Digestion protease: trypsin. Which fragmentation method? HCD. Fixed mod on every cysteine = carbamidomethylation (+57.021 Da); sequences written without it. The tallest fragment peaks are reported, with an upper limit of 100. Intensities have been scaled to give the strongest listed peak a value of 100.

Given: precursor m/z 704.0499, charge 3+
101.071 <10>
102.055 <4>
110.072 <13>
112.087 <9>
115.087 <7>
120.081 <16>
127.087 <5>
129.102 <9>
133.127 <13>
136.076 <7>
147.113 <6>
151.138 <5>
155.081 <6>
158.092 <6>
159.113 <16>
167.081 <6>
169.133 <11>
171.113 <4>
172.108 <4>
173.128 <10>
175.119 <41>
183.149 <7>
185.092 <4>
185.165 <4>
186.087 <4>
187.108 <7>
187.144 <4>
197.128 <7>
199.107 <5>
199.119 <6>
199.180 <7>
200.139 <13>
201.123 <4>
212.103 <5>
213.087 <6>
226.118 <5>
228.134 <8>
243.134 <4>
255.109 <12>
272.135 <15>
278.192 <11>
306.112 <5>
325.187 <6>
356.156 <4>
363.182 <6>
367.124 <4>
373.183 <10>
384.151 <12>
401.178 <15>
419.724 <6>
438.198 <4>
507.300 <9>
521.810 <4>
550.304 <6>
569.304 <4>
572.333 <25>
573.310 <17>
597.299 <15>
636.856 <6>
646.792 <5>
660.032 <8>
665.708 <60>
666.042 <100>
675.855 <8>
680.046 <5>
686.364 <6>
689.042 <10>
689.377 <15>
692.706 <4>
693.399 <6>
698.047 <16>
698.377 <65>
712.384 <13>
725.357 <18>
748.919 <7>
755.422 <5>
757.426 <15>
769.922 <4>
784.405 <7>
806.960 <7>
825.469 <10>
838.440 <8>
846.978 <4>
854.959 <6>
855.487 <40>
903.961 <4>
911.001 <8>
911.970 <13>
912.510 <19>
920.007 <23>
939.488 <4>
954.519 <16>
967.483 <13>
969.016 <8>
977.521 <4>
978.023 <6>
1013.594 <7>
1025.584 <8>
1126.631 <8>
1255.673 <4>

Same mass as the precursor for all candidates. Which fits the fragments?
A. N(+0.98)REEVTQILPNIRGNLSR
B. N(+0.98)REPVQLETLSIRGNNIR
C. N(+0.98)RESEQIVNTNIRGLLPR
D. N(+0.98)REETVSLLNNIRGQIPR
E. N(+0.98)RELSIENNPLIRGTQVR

Best fit: B
Matched b and y ions stand at 5 for A, 20 for B, 5 for C, 5 for D and 7 for E.

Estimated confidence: near certain
Ion assignments: {"y1 +R": 175.119, "y5": 573.310, "y9++": 521.810, "y10++ +T": 572.333, "y11++ +E": 636.856, "y12++ +L": 693.399, "y13++ +Q": 757.426, "y14++ +V": 806.960, "y15++ +P": 855.487, "y16++ +E": 920.007, "y17+++ +R": 665.708, "b2 +N(+0.98)R": 272.135, "b3 +E": 401.178, "b5 +PV": 597.299, "b6 +Q": 725.357, "b6++": 363.182, "b7 +L": 838.440, "b7++": 419.724, "b8 +E": 967.483, "b15++": 854.959, "b16++ +N": 911.970, "y1-NH3": 158.092, "y6-NH3": 712.384, "y7-NH3": 825.469, "y9-NH3": 1025.584, "y10-NH3": 1126.631, "y11-NH3": 1255.673, "y13-NH3++": 748.919, "y15-NH3++": 846.978, "y16-H2O++": 911.001, "b2-NH3": 255.109, "b3-NH3": 384.151, "a3": 373.183, "a5": 569.304, "a8": 939.488, "precursor-H2O+++": 698.047, "precursor-NH3+++": 698.377, "internal-PV-CO": 169.133, "internal-LS-CO": 173.128, "internal-PV": 197.128, "internal-VQ-CO": 200.139, "internal-LS": 201.123, "internal-VQ": 228.134, "internal-LE": 243.134, "internal-PVQ": 325.187, "imm Q": 101.071, "imm E": 102.055, "imm R-NH3": 112.087, "y17+++ M+1": 666.042}